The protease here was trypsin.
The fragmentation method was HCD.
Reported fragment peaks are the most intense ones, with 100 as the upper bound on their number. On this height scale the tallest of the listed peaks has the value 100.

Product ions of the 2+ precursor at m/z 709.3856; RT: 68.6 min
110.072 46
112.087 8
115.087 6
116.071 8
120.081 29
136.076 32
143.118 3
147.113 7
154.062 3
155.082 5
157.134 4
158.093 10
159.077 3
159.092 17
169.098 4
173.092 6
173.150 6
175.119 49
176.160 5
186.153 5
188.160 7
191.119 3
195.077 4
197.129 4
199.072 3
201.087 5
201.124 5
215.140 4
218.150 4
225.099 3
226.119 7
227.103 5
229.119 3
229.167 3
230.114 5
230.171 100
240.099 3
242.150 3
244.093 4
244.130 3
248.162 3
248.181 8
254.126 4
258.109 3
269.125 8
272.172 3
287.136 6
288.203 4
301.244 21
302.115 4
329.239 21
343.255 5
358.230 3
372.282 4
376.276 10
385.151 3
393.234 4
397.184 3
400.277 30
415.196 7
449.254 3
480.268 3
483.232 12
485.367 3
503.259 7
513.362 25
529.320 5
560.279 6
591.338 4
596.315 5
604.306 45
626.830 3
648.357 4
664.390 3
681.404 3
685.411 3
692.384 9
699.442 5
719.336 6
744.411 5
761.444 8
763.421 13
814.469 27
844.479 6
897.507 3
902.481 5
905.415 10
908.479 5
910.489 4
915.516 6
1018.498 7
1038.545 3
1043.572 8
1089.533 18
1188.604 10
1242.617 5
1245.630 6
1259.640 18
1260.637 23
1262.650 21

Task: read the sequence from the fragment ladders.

Charge 2+ and m/z 709.3856 put the neutral mass of the precursor at 1416.757 Da.

y series, C-terminal residue first, counted from water plus a proton (19.018):
y1 175.119: +156.101 = R
y ion 503.259: +328.140 = an unassigned stretch
y ion 604.306: +101.047 = T
y ion 719.336: +115.030 = D
y ion 905.415: +186.079 = W
y ion 1018.498: +113.083 = L/I
y ion 1089.533: +71.035 = A
What is left from the last y ion to MH+: 328.23 = V with the terminal +229.16

b ladder, read from the N-terminal end, beginning with a proton (1.007):
b1 329.239: +328.232 = V with the terminal +229.16
b2 400.277: +71.038 = A
b3 513.362: +113.085 = L/I
b4 699.442: +186.080 = W
b5 814.469: +115.027 = D
b6 915.516: +101.047 = T
b ion 1043.572: +128.056 = a gap consistent with Q, or A + G
From the last b ion to the whole peptide (MH+, less water): 356.18 = an unassigned stretch

Joining the ladders at b 1043.572 and y 175.119: 200.08 = a gap consistent with A + E

These steps get as far as [TMT6plex]-VALWDT(128.056 Da)(200.08 Da)R, leaving the gaps open. I and L are not distinguished.

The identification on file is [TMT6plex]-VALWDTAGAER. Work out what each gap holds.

AG weighs 128.059, for the gap of 128.056.
AE weighs 200.080, for the gap of 200.08.
The whole peptide comes to 1416.756 Da, against 1416.757 measured.

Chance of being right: 99%
Peak annotations:
112.087  immonium R-NH3
158.093  y1-NH3
159.092  immonium W
175.119  y1
230.114  int. TAG
230.171  tag ion
240.099  int. GAE-H2O
258.109  int. GAE
287.136  y2-NH3
301.244  a1
329.239  b1
372.282  a2
400.277  b2
415.196  y4-NH3
485.367  a3
503.259  y5
513.362  b3
604.306  y6
699.442  b4
719.336  y7
814.469  b5
897.507  b6-H2O
905.415  y8
915.516  b6
1018.498  y9
1043.572  b8
1089.533  y10